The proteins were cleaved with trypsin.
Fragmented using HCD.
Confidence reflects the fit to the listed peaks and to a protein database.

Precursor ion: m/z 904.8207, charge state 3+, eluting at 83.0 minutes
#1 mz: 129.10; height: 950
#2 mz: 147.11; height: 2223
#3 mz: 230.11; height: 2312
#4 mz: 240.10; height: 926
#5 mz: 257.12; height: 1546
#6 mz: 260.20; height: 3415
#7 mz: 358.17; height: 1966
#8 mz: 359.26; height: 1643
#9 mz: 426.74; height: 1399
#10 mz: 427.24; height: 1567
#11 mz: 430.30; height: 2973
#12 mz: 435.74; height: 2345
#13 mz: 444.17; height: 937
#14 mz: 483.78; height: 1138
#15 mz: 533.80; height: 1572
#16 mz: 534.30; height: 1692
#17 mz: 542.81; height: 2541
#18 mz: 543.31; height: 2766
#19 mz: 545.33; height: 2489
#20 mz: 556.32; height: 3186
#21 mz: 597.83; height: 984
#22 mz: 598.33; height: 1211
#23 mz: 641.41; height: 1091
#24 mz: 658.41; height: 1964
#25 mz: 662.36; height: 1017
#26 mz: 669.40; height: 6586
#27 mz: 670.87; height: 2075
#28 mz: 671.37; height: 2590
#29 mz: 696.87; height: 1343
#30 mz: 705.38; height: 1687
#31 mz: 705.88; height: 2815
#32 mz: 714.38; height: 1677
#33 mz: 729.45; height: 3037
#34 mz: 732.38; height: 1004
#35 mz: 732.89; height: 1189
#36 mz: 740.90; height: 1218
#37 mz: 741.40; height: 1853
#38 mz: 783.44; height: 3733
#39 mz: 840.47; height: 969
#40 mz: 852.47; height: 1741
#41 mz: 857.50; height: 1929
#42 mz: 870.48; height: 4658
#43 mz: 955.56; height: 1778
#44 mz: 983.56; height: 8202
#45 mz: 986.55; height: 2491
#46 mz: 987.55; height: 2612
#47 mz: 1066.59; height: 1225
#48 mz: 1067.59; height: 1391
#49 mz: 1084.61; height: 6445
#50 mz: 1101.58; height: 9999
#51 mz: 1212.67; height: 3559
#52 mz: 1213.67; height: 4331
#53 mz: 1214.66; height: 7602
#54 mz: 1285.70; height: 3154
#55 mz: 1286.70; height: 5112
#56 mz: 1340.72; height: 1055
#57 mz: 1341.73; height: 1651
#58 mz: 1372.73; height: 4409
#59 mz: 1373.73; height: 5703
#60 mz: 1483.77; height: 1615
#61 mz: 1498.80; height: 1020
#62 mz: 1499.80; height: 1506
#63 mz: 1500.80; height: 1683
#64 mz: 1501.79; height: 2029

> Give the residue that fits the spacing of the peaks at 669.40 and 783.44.
Delta = 114.04; match: asparagine (N) (residue mass 114.04).

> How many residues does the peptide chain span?
25 residues.

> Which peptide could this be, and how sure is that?
RLNTAINSLTQQSAIDEQALDAVLK [very high, 99%]

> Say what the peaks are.
- y1, 147.11
- y2, 260.20
- y3, 359.26
- y4, 430.30
- y5, 545.33
- y6, 658.41
- y7, 729.45
- y8, 857.50
- y9, 986.55
- y10, 1101.58
- y11, 1214.66
- y12, 1285.70
- y13, 1372.73
- y14, 1500.80
- b5, 556.32
- b6, 669.40
- b7, 783.44
- b8, 870.48
- b8²⁺, 435.74
- b9, 983.56
- b10, 1084.61
- b10²⁺, 542.81
- b11, 1212.67
- b12, 1340.72
- b12²⁺, 670.87
- b13²⁺, 714.38
- b14, 1498.80
- y1-H2O, 129.10
- y8-NH3, 840.47
- y14-NH3, 1483.77
- b8-H2O, 852.47
- b8-H2O²⁺, 426.74
- b10-H2O, 1066.59
- b10-H2O²⁺, 533.80
- b11-H2O²⁺, 597.83
- b13-H2O²⁺, 705.38
- b14-H2O²⁺, 740.90
- b14-NH3²⁺, 741.40
- a6, 641.41
- int TQ, 230.11
- int QQ, 257.12
- int TQQ, 358.17
- int DEQA, 444.17
- b10-H2O²⁺ 13C, 534.30
- b10²⁺ 13C, 543.31
- b11-H2O²⁺ 13C, 598.33
- b12²⁺ 13C, 671.37
- b13-H2O²⁺ 13C, 705.88
- y9 13C, 987.55
- b10-H2O 13C, 1067.59
- b11 13C, 1213.67
- b12 13C, 1341.73
- y13 13C, 1373.73
- b14 13C, 1499.80
- y14 13C, 1501.79

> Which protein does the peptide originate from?
signal-recognition-particle GTPase (FGENESH: predicted gene_3.628, A0A0K3CGN9, Rhodotorula toruloides), residues 9 to 33; it is shared, with other genes numbering 1.

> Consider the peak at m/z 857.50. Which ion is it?
The ion y8 gives the peak at m/z 857.50; it corresponds to the last 8 residues (QALDAVLK), charge 1+.

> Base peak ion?
The ion y10 accounts for m/z 1101.58: the last 10 residues (DEQALDAVLK), charge 1+.

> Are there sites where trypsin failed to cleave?
1 missed: after R1.